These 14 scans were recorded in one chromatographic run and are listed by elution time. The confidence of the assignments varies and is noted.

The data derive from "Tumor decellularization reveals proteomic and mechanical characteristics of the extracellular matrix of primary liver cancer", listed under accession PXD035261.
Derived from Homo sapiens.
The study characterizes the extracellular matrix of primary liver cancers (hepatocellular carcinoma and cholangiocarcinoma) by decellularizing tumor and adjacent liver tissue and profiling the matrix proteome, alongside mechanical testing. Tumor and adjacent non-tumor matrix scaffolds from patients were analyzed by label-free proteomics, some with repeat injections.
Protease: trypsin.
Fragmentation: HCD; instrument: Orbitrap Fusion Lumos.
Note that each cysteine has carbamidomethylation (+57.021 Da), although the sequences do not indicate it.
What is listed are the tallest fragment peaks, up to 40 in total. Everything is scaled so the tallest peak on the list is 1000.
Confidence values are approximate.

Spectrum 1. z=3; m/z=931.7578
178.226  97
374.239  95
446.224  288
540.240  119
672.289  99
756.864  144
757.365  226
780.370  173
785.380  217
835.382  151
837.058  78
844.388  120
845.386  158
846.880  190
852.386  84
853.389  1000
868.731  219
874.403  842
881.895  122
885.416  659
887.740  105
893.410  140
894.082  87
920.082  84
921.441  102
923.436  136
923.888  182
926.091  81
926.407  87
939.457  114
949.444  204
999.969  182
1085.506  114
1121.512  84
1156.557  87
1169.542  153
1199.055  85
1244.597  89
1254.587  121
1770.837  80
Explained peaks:
446.224  y4+
756.864  y16++
757.365  y16++ isotope
874.403  y9+
885.416  y19++
893.410  y30+++
926.091  precursor-NH3+++
949.444  y21++
999.969  y22++
1085.506  y24++
1156.557  y12+
1169.542  y26++
1254.587  y28++
Match: DGP(ox)P(ox)GPAGNTGAP(ox)GSP(ox)GVSGPKGDAGQP(ox)GEK (35%) / none of these (65%)

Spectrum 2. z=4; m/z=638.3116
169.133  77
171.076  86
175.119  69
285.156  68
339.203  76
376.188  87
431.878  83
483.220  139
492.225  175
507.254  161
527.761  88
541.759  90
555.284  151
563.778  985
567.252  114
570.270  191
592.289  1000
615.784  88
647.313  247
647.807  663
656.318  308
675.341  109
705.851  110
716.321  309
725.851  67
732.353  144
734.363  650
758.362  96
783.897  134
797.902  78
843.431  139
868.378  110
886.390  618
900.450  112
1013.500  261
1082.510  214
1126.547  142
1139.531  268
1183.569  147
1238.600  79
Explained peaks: no assignments
Match: none found

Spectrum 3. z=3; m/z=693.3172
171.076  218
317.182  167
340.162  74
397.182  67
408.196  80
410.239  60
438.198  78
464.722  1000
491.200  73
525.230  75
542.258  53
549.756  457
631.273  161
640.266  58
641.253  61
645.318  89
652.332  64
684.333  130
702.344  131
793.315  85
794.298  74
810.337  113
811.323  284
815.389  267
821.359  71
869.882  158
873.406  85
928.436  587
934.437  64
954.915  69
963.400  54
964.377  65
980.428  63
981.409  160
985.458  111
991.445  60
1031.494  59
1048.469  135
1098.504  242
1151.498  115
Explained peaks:
171.076  internal P(ox)G
317.182  y3+
408.196  y9++
438.198  internal P(ox)GPP(ox)G
464.722  y10++
525.230  internal P(ox)GPP(ox)GS
549.756  y12++
645.318  y7+
684.333  y8-H2O+
702.344  y8+
815.389  y9+
928.436  y10+
985.458  y11+
1098.504  y12+
Match: GLP(ox)GPP(ox)GSNGNP(ox)GP(ox)P(ox)GPSGSP(ox)GK (30%) / none of these (70%)

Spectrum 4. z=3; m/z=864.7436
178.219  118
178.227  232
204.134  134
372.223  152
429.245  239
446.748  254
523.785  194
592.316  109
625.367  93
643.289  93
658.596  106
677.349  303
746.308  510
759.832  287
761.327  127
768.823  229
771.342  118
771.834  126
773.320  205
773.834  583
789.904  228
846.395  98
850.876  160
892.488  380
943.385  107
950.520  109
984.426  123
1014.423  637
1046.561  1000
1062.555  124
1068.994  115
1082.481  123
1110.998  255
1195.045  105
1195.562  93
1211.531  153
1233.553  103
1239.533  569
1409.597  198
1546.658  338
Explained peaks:
204.134  y2+
372.223  y4+
429.245  y5+
446.748  y10++
523.785  y12++
592.316  y13++
625.367  y7+
677.349  y15++
773.320  b8+
773.834  b17++
789.904  y18++
850.876  b19++
892.488  y10+
943.385  b10+
984.426  b22++
1014.423  b11+
1046.561  y12+
1110.998  b25++
1195.045  b27++
1211.531  a14+
1239.533  b14+
1409.597  b16+
1546.658  b17+
Match: GDRGENGSP(ox)GAPGAP(ox)GHPGPP(ox)GPVGPAGK (35%) / none of these (65%)

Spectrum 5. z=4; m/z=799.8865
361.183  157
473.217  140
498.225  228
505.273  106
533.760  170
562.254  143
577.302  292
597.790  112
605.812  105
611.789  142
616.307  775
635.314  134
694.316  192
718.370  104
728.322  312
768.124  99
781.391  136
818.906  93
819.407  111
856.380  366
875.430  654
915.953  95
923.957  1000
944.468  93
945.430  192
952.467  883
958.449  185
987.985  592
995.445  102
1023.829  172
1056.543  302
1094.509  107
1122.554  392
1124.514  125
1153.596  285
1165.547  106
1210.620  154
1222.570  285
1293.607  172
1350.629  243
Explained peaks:
361.183  y3+
562.254  b13++
577.302  y11++
605.812  y12++
611.789  b14++
616.307  y20+++
635.314  y21+++
718.370  y15++
781.391  y17-H2O++
818.906  y18++
819.407  y18++ isotope
856.380  b10+
875.430  y19++
923.957  y20++
952.467  y21++
958.449  b23++
987.985  y22++
1056.543  y10+
1122.554  y25++
1153.596  y11+
1210.620  y12+
1222.570  b14+
1293.607  b15+
1350.629  b16+
Match: GAP(ox)GEKGEGGPP(ox)GVAGPP(ox)GGSGPAGPP(ox)GP(ox)QGVKGER (30%) / none of these (70%)

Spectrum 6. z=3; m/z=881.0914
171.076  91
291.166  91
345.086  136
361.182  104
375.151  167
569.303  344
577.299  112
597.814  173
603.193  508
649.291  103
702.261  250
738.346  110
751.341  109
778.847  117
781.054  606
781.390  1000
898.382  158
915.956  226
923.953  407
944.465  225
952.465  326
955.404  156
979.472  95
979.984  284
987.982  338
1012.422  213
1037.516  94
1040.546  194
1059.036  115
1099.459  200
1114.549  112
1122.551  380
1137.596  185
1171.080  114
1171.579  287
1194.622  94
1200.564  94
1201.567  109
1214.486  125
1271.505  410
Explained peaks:
361.182  y3+
569.303  y11++
597.814  y12++
649.291  b8-H2O+
738.346  b9+
923.953  y20++
952.465  y21++
979.472  y22-NH3++
987.982  y22++
1037.516  y23++
1040.546  y10+
1122.551  y25++
1137.596  y11+
1171.080  y26++
1171.579  y26++ isotope
1194.622  y12+
Match: GEGGPP(ox)GVAGP(ox)P(ox)GGSGPAGPP(ox)GPQGVKGER (15%) / GEGGPP(ox)GVAGPP(ox)GGSGP(ox)AGPP(ox)GPQGVKGER (15%) / none of these (70%)

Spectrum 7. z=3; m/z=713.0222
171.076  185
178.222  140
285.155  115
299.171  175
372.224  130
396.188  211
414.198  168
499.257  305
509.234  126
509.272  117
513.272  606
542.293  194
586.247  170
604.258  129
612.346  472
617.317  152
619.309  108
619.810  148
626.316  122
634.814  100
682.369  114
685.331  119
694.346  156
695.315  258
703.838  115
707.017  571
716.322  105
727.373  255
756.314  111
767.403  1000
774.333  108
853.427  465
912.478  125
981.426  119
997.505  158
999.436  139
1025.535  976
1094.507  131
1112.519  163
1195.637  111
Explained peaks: no assignments
Match: not identified

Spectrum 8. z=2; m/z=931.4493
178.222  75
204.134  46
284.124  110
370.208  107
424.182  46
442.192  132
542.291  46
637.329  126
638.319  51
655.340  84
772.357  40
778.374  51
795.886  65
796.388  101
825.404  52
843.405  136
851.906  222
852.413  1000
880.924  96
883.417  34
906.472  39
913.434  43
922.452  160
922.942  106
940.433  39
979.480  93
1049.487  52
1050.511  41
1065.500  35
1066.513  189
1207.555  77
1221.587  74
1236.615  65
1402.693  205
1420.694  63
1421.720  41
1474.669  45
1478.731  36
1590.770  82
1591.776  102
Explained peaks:
204.134  y2+
284.124  internal GP(ox)P(ox)
424.182  b5-H2O+
442.192  b5+
542.291  y6+
638.319  y7-NH3+
655.340  y7+
778.374  b9-H2O+
795.886  y18++
796.388  b9+
825.404  y9+
843.405  y19-H2O++
852.413  y19++
880.924  y20++
883.417  b10+
922.452  y10+
922.942  precursor-NH3++
940.433  b11+
979.480  y11+
1049.487  y12-NH3+
1066.513  y12+
1207.555  b14+
1236.615  y14+
1402.693  y16-H2O+
1420.694  y16+
1590.770  y18+
1591.776  y18+ isotope
Match: TGP(ox)P(ox)GPSGISGPP(ox)GP(ox)P(ox)GPAGK (60%) / TGP(ox)P(ox)GPSGISGPP(ox)GP(ox)PGP(ox)AGK (10%) / TGP(ox)P(ox)GPSGISGPP(ox)GPP(ox)GP(ox)AGK (5%) / none of these (25%)

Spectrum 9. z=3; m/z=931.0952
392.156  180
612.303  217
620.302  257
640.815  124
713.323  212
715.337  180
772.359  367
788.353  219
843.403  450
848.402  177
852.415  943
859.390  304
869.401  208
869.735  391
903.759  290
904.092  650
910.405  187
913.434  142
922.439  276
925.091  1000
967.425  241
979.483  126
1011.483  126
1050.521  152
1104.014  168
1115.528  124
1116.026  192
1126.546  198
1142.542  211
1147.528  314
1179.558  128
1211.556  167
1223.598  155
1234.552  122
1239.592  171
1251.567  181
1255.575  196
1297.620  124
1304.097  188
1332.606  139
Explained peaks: no assignments
Match: no peptide assigned

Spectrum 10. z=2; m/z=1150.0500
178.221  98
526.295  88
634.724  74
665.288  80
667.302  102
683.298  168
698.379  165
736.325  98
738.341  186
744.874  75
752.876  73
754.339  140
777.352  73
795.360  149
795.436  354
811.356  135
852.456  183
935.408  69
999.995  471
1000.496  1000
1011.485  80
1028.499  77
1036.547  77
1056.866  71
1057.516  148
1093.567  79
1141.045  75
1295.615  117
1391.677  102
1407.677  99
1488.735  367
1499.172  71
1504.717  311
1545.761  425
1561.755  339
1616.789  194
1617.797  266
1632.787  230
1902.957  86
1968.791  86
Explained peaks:
665.288  b8-H2O+
683.298  b8+
698.379  y7+
736.325  b9-H2O+
744.874  y17++
754.339  b9+
795.436  y8+
811.356  b10+
852.456  y9+
999.995  y23++
1000.496  y23++ isotope
1028.499  y24++
1036.547  y11+
1093.567  y12+
1141.045  precursor-H2O++
1391.677  y16+
1488.735  y17+
1545.761  y18+
1616.789  y19+
1617.797  y19+ isotope
Match: GEGGP(ox)P(ox)GVAGPPGGSGP(ox)AGPP(ox)GPQGVK (25%) / GEGGPP(ox)GVAGPP(ox)GGSGP(ox)AGPP(ox)GPQGVK (5%) / none of these (70%)

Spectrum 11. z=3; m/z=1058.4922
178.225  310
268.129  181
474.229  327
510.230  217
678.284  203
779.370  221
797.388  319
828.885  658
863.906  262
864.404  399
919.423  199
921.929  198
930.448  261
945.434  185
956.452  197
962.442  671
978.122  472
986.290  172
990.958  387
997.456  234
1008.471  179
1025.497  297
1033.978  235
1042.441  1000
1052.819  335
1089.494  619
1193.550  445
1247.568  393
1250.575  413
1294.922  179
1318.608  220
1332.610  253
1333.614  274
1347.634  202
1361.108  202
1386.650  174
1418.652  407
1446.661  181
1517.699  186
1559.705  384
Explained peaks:
268.129  internal GPP(ox)
474.229  y4+
510.230  b7+
678.284  y6+
828.885  y17++
864.404  b21++
919.423  y8+
930.448  y20-CH4SO++
962.442  y20++
990.958  y21++
1025.497  y10-CH4SO+
1033.978  b26-H2O++
1052.819  precursor-NH3+++
1089.494  y10+
1193.550  b15+
1247.568  y12+
1250.575  b16+
1318.608  y13+
1332.610  y29++
1347.634  b17+
1361.108  y30++
1446.661  y15+
1517.699  b19+
1559.705  y16+
Match: GGAGPP(ox)GP(ox)EGGKGAAGPP(ox)GPP(ox)GAAGTP(ox)GLQGM(ox)P(ox)GER (35%) / none of these (65%)

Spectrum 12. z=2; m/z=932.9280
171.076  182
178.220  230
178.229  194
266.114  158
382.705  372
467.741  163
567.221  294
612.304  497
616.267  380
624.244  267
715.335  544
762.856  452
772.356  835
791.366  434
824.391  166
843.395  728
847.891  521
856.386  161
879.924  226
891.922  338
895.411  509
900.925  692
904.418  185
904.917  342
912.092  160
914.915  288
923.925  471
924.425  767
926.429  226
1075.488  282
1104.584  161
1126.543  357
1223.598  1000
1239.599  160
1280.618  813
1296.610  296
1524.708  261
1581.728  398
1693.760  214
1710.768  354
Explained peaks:
171.076  b2+
266.114  b3-H2O+
567.221  b6-H2O+
612.304  y13++
624.244  b7-H2O+
715.335  y7+
762.856  y16++
772.356  y8+
791.366  y17++
843.395  y9+
847.891  y18++
895.411  y19-H2O++
904.418  y19++
904.917  y19++ isotope
923.925  precursor-H2O++
924.425  precursor-H2O++ isotope
1075.488  b12-H2O+
1126.543  y12+
1223.598  y13+
1280.618  y14+
1524.708  y16+
1581.728  y17+
Match: GP(ox)P(ox)GP(ox)MGPP(ox)GLAGPP(ox)GESGR (40%) / GP(ox)P(ox)GPM(ox)GPP(ox)GLAGPP(ox)GESGR (30%) / none of these (30%)

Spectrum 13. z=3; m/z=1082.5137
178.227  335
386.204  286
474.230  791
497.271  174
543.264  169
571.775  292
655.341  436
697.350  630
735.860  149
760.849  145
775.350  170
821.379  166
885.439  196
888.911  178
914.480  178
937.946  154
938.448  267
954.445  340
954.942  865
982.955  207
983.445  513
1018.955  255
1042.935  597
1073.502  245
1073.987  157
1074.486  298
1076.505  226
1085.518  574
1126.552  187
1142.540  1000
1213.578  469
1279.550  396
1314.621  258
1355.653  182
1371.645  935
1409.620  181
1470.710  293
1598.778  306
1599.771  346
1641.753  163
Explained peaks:
474.230  y4+
497.271  internal P(ox)GVVGA
543.264  y11++
571.775  y12++
735.860  y16++
885.439  y9+
937.946  b21++
938.448  b21++ isotope
1076.505  precursor-H2O+++
1085.518  y11+
1142.540  y12+
1213.578  y13+
1279.550  b14+
1314.621  y14+
1371.645  y15+
1470.710  y16+
1598.778  y18+
1599.771  y18+ isotope
Match: GPSGPP(ox)GP(ox)DGNKGEP(ox)GVVGAVGTAGP(ox)SGPSGLP(ox)GER (10%) / GPSGP(ox)P(ox)GPDGNKGEP(ox)GVVGAVGTAGP(ox)SGPSGLP(ox)GER (10%) / GP(ox)SGPP(ox)GPDGNKGEP(ox)GVVGAVGTAGP(ox)SGPSGLP(ox)GER (10%) / none of these (70%)

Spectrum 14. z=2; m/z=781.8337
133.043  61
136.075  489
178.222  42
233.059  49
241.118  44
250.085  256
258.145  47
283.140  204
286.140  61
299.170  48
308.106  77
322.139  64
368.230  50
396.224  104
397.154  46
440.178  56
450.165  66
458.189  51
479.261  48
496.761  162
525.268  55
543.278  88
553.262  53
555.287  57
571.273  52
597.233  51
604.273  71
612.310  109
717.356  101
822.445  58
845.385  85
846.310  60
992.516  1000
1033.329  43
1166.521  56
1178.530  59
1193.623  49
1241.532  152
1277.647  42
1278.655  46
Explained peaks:
133.043  immonium C(cam)
136.075  immonium Y
250.085  y2+
283.140  internal PGQ
299.170  internal GQI
322.139  b3+
396.224  internal PGQI
397.154  y3+
450.165  internal TSNM(ox)
604.273  b6+
717.356  b7+
846.310  y7+
1166.521  b11+
1241.532  y11+
Match: SAYPGQITSNM(ox)FCA (85%) / none of these (15%)
Mods: oxidation on M11
Chemical formula: C66H99N17O23S2
Intensity explained: 41%
Termini: one end was not made by the enzyme
Residues the ladder does not order: S1-Y3, P4-Q6, T8-M11, C13-A14